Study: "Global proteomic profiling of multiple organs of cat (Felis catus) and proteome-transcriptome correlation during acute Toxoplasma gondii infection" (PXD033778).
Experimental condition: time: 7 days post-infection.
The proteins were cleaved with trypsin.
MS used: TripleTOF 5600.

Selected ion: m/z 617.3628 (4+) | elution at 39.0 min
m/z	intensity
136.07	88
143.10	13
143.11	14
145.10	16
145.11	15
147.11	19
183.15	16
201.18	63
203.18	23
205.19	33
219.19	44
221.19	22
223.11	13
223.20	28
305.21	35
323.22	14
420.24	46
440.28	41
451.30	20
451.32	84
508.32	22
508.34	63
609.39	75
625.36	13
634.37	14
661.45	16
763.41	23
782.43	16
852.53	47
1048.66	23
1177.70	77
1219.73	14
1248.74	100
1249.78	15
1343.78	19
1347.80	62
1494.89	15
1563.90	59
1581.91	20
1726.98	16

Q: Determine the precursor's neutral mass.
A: In daltons, 2465.422, from (m/z − 1.00728) × 4.

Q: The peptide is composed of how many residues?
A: 14 residues long.

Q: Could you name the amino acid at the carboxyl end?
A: It is lysine (K).

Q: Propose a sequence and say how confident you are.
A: [iTRAQ8plex]-DK[iTRAQ8plex]PVEAVFSYLTGK[iTRAQ8plex]
Match confidence: confident, 99%

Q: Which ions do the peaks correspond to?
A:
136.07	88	Y immonium
143.10	13	?
143.11	14	?
145.10	16	?
145.11	15	?
147.11	19	?
183.15	16	?
201.18	63	?
203.18	23	?
205.19	33	?
219.19	44	?
221.19	22	?
223.11	13	?
223.20	28	?
305.21	35	cleaved tag
323.22	14	?
420.24	46	b1
440.28	41	?
451.30	20	?
451.32	84	y1
508.32	22	?
508.34	63	y2
609.39	75	y3
625.36	13	?
634.37	14	?
661.45	16	?
763.41	23	?
782.43	16	?
852.53	47	b2
1048.66	23	b4
1177.70	77	b5
1219.73	14	?
1248.74	100	b6
1249.78	15	?
1343.78	19	?
1347.80	62	b7
1494.89	15	b8
1563.90	59	b9-18
1581.91	20	b9
1726.98	16	b10-18

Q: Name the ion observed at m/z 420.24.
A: What appears at m/z 420.24 is b1, namely the first residue (D), charge 1+.

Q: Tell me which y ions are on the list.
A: y1, y2 and y3.

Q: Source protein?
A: Nuclear pore complex protein Nup98-Nup96 (NUP98, A0ABI7ZT85), residues 1327 to 1340.